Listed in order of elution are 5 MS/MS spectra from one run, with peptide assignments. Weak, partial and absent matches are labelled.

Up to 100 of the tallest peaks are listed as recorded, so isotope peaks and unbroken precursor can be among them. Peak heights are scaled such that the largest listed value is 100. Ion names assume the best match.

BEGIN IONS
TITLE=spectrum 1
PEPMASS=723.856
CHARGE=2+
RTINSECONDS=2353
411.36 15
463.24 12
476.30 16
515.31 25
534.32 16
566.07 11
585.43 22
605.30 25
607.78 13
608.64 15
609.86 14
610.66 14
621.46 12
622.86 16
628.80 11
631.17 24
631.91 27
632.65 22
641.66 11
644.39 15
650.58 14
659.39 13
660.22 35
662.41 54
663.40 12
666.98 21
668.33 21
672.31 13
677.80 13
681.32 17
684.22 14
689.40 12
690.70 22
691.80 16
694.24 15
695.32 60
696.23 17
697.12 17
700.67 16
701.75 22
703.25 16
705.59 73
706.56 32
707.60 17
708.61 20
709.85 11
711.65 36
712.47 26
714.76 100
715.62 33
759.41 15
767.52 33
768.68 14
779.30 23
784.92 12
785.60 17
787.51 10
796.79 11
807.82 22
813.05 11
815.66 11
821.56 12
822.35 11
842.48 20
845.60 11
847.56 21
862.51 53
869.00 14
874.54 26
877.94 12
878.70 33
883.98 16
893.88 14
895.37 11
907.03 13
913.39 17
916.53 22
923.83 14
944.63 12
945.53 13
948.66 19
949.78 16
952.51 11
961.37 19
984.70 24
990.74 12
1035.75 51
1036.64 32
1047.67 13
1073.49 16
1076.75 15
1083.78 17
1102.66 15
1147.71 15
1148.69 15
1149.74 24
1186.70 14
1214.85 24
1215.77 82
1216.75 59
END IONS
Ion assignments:
m/z 463.24: y(5)
m/z 534.32: y(6) +A
m/z 605.30: y(7) +A
m/z 662.41: y(8) +G
m/z 862.51: y(10) +SI
m/z 961.37: y(11) +V
m/z 1076.75: y(12) +D
m/z 1147.71: y(13) +A
m/z 585.43: b(6)
m/z 672.31: b(7) +S
m/z 785.60: b(8) +I
m/z 842.48: b(9) +G
m/z 913.39: b(10) +A
m/z 984.70: b(11) +A
m/z 767.52: b(8)-H2O
m/z 644.39: a(7) or y(8)-H2O
m/z 714.76: precursor-H2O²⁺
m/z 663.40: y(8)+i
m/z 768.68: b(8)-H2O+i
Ranking:
1. DALADVSIGAAGSN(+0.98)GK (fairly high)

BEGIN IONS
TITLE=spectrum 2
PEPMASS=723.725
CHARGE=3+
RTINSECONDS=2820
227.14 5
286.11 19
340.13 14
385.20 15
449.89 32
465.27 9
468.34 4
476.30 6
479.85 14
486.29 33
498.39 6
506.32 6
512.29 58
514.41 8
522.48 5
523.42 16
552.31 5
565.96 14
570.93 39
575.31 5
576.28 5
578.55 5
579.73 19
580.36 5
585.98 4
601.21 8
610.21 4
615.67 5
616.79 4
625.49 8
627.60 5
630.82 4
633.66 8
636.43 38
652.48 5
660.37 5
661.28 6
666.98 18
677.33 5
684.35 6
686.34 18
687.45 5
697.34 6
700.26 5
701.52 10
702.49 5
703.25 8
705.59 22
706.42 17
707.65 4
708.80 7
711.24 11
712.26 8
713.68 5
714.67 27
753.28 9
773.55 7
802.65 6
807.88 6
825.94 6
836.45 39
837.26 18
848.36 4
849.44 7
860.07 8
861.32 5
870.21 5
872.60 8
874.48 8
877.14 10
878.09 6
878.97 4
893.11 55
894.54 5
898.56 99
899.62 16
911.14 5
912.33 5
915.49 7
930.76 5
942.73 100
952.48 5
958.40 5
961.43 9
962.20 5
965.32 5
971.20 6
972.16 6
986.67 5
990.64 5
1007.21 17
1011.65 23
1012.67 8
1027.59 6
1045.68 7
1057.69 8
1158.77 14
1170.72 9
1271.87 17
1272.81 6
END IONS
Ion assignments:
m/z 686.34: y(6)
m/z 898.56: y(8) +PD
m/z 449.89: y(8)²⁺
m/z 1011.65: y(9) +L
m/z 506.32: y(9)²⁺
m/z 836.45: y(15)²⁺
m/z 893.11: y(16)²⁺ +I
m/z 942.73: y(17)²⁺ +V
m/z 1007.21: y(18)²⁺ +E
m/z 286.11: b(2) +(+57.02)-VE
m/z 385.20: b(3) +V
m/z 498.39: b(4) +I
m/z 958.40: b(8)
m/z 1045.68: b(9) +S
m/z 523.42: b(9)²⁺
m/z 1158.77: b(10) +L
m/z 579.73: b(10)²⁺
m/z 1271.87: b(11) +L
m/z 636.43: b(11)²⁺
m/z 514.41: b(9)-H2O²⁺
m/z 570.93: b(10)-H2O²⁺
m/z 479.85: b(8)²⁺ or y(13)-H2O³⁺
m/z 687.45: y(6)+i
m/z 899.62: y(8)+i
m/z 1012.67: y(9)+i
m/z 1272.81: b(11)+i
Ranking:
1. (+57.02)-VEVIGC(+57.02)SRSLLPDPVETLK (medium)
2. VE(+57.02)VIGC(+57.02)SRSLLPDPVETLK (very low)

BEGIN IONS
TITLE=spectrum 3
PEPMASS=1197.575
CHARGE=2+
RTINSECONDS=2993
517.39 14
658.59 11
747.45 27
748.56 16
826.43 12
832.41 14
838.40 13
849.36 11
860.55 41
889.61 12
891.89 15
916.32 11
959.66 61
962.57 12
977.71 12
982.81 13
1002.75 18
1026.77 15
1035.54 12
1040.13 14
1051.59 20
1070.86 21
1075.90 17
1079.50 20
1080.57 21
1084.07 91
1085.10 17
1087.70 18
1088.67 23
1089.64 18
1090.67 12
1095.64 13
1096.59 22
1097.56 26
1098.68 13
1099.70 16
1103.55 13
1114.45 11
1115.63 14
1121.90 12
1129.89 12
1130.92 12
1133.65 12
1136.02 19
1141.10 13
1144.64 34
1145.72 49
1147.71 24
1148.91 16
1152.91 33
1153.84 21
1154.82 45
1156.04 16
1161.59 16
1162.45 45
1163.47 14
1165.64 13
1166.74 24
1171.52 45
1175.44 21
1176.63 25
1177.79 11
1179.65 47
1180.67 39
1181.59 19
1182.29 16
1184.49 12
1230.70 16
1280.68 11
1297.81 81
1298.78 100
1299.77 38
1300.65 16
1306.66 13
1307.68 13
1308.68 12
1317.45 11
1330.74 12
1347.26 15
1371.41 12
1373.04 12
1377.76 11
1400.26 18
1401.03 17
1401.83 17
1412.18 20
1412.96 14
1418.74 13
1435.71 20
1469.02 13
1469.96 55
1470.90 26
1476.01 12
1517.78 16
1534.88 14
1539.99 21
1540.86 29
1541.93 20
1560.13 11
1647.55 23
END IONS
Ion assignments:
m/z 517.39: y(5)
m/z 747.45: y(7) +DD
m/z 860.55: y(8) +I
m/z 959.66: y(9) +V
m/z 1087.70: y(10) +Q
m/z 1297.81: y(12) +PI
m/z 1469.96: y(14) +GN(+0.98)
m/z 1540.86: y(15) +A
m/z 1002.75: y(19)²⁺
m/z 1084.07: y(20)²⁺ +Y
m/z 1097.56: b(10)
m/z 1435.71: b(13) +PIQ
m/z 1534.88: b(14) +V
m/z 1079.50: b(10)-H2O
m/z 1080.57: b(10)-NH3
m/z 1176.63: b(11)-H2O
m/z 1418.74: b(13)-NH3
m/z 1517.78: b(14)-NH3
m/z 826.43: a(7)
m/z 748.56: y(7)+i
m/z 1098.68: b(10)+i
m/z 1177.79: b(11)-H2O+i
m/z 1470.90: y(14)+i
m/z 1541.93: y(15)+i
Ranking:
1. VQYGYNEAGN(+0.98)PIQVIDDAEGLK (low)
2. VQYGYNEAGNPIQ(+0.98)VIDDAEGLK (very low)
3. VQYGYN(+0.98)EAGNPIQVIDDAEGLK (very low)

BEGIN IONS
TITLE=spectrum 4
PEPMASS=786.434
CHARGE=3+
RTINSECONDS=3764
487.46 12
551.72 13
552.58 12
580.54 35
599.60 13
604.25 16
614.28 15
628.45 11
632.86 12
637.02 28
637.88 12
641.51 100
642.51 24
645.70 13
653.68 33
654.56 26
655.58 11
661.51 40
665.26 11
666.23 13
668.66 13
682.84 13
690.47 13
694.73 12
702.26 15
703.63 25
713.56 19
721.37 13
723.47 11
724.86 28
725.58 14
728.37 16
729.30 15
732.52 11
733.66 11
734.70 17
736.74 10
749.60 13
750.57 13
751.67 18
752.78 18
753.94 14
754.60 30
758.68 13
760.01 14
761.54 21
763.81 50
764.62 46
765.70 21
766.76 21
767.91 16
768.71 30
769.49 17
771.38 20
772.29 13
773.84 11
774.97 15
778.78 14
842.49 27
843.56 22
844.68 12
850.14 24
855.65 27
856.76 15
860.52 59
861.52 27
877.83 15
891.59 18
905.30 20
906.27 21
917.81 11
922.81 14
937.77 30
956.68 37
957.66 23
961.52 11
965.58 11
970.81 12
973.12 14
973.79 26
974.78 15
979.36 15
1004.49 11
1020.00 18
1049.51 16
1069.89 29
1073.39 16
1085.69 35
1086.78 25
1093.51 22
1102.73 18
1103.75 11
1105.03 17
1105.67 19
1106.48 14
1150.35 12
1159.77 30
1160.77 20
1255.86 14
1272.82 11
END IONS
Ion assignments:
m/z 641.51: y(5)
m/z 754.60: y(6) +I
m/z 855.65: y(7) +T
m/z 956.68: y(8) +T
m/z 1085.69: y(9) +E
m/z 1255.86: y(11) +GI
m/z 749.60: y(13)²⁺ +IE
m/z 761.54: b(6)
m/z 860.52: b(7) +V
m/z 1102.73: b(9) +IE
m/z 1159.77: b(10) +G
m/z 580.54: b(10)²⁺
m/z 1272.82: b(11) +I
m/z 637.02: b(11)²⁺
m/z 642.51: y(5)+i
m/z 856.76: y(7)+i
m/z 861.52: b(7)+i
m/z 957.66: y(8)+i
m/z 1086.78: y(9)+i
m/z 1103.75: b(9)+i
m/z 1160.77: b(10)+i
Ranking:
1. RALSE(+57.02)FVIEGIETTIPFHLK (low)
2. (+57.02)-RALSEFVIEGIETTIPFHLK (very low)

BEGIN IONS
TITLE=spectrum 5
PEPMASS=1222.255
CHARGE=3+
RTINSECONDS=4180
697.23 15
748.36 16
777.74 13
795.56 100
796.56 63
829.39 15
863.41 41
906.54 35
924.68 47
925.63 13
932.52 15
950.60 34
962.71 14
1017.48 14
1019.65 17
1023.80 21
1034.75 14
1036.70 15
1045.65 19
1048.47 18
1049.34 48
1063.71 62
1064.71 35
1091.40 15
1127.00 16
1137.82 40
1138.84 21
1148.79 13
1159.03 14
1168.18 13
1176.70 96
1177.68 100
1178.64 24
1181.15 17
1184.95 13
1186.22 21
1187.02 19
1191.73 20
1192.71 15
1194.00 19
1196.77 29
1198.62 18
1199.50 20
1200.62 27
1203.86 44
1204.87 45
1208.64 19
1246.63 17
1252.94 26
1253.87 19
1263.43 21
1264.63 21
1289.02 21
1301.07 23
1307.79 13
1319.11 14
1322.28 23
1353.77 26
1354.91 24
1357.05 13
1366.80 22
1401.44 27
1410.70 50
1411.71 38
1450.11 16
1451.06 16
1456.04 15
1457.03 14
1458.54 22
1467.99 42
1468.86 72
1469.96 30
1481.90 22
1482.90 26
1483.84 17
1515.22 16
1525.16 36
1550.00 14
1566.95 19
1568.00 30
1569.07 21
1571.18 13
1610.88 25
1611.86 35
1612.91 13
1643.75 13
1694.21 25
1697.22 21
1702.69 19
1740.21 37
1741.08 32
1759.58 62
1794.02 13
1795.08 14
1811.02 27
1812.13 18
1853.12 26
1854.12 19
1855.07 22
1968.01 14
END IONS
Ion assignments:
m/z 795.56: y(7)
m/z 924.68: y(8) +E
m/z 1023.80: y(9) +V
m/z 1137.82: y(10) +N
m/z 1353.77: y(12) +TD
m/z 1468.86: y(13) +N(+0.98)
m/z 1568.00: y(14) +V
m/z 1811.02: y(16) +NE
m/z 962.71: y(17)²⁺ +L
m/z 1200.62: y(21)²⁺
m/z 1301.07: y(23)²⁺ +IS
m/z 1458.54: y(26)²⁺ +DSI
m/z 1515.22: y(27)²⁺ +L
m/z 1643.75: y(29)²⁺ +EQ
m/z 1694.21: y(30)²⁺ +T
m/z 1794.02: y(16)-NH3
m/z 796.56: y(7)+i
m/z 925.63: y(8)+i
m/z 1138.84: y(10)+i
m/z 1354.91: y(12)+i
m/z 1469.96: y(13)+i
m/z 1569.07: y(14)+i
m/z 1795.08: y(16)-NH3+i
m/z 1812.13: y(16)+i
Ranking:
1. MFTEQLDSIISFAEELNEVN(+0.98)TDNVEPTTHVLK (low)
2. MFTEQLDSIISFAEELN(+0.98)EVNTDNVEPTTHVLK (very low)
3. MFTEQLDSIISFAEELNEVNTDN(+0.98)VEPTTHVLK (very low)

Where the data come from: This one is from Bacillus subtilis subsp. subtilis str. 168. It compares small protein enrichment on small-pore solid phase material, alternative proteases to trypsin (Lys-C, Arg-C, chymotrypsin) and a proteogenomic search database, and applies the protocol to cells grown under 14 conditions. Sample conditions: strain: 168 trp+; material: cells (intracellular proteins); extract: Lys-C digest; method: LTQ Orbitrap Elite, CID. Proteins were subjected to digestion with trypsin. Peptide fragmentation: CID. Fragments were measured at unit resolution, so match them within 0.5 m/z.